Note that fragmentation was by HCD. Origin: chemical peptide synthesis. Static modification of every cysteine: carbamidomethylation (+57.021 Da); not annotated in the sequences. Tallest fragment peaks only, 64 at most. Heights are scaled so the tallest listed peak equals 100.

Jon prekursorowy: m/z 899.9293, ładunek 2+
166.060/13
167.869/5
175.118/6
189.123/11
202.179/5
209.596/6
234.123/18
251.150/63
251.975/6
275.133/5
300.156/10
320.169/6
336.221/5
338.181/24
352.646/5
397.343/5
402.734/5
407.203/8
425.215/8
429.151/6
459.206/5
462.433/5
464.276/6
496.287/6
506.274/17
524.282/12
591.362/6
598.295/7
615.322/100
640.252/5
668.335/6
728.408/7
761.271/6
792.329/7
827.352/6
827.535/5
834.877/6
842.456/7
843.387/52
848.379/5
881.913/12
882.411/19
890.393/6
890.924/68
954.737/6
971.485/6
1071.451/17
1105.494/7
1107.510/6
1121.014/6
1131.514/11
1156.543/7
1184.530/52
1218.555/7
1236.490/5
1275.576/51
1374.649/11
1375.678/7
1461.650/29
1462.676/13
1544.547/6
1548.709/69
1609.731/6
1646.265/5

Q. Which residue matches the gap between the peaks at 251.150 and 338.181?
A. Between the peaks lies a gap of 87.031, matching serine (S), for which the residue mass is 87.032.

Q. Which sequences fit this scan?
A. IHSSVGSCENIPSQQR
Reliability: 99%

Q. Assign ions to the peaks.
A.
y1	175.12
b2	251.15
b3-H2O	320.17
b3	338.18
b4-H2O	407.20
b4	425.22
a5	496.29
b5-H2O	506.27
b5	524.28
y5-NH3	598.30
y5	615.32
b7	668.34
y6	728.41
y15-NH3++	834.88
y7	842.46
y15++	843.39
p-H2O++	890.92
y8	971.49
b10	1071.45
y9	1131.51
a11	1156.54
b11	1184.53
y10	1218.56
y11	1275.58
y12	1374.65
y13	1461.65
y14	1548.71

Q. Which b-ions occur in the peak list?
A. b2, b3, b4, b5, b7, b10 and b11.